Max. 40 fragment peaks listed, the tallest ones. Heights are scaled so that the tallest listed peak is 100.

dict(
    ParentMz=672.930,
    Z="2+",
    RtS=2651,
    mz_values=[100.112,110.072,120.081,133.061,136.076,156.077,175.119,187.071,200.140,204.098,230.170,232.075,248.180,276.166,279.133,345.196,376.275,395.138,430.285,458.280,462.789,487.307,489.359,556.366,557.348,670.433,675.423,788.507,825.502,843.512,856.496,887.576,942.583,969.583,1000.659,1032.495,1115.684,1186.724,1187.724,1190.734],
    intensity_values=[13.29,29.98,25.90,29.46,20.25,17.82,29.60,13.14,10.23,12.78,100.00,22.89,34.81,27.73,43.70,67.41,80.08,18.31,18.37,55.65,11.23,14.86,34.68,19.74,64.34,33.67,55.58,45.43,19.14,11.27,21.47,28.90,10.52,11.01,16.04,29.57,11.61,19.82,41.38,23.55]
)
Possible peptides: {"(+229.16)-DIVLGELK(+229.16)": "firm, 99%"}
Modified residues: a TMT 6/10/11-plex tag on the N-terminus and a TMT 6/10/11-plex tag on K8
Monoisotopic mass: 1343.8430 Da
Matched intensity: 54%
Bond coverage: 6 of 7
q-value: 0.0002
Species: Oceanidesulfovibrio marinus
Observed mass: 1343.845 Da
Order taken from the database: G5-E6
Ions assigned: y1 = 376.275; y2 = 489.359; y4 = 675.423; y5 = 788.507; y6 = 887.576; y7 = 1000.659; b1 = 345.196; b2 = 458.280; b3 = 557.348; b4 = 670.433; b6 = 856.496; b7 = 969.583; a2 = 430.285; GE internal = 187.071; cleaved tag = 230.170

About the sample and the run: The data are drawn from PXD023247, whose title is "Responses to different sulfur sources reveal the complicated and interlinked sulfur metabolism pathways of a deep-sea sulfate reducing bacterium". Biological source: Oceanidesulfovibrio marinus. Experimental condition: run type: fraction series; strain: CS1; material: cells. Proteins were cut into peptides with trypsin. Spectra were recorded on Q Exactive Plus using HCD fragmentation.